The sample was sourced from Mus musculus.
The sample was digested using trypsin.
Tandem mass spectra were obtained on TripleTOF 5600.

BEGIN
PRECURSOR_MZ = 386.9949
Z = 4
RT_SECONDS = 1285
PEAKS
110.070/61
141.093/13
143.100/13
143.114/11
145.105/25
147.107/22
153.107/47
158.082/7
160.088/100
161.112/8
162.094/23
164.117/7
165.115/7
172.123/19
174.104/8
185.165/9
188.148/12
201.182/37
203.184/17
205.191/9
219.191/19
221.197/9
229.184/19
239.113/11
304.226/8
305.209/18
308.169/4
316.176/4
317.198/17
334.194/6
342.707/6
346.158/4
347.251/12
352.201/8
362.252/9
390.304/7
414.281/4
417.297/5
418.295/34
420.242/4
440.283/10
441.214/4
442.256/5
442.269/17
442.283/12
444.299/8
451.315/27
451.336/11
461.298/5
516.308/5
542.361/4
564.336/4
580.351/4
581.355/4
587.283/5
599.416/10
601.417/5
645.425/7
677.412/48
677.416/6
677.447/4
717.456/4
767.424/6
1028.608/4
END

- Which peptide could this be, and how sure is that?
  (+304.21)-LVLTHPEK(+304.21)
Estimated confidence: 98%

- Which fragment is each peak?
  immonium H = 110.070, y3 = 677.412, b1 = 418.295, y1 = 451.315, whole tag = 305.209, a1 = 390.304, y2 = 580.351, y7 2+ = 564.336, y6 = 1028.608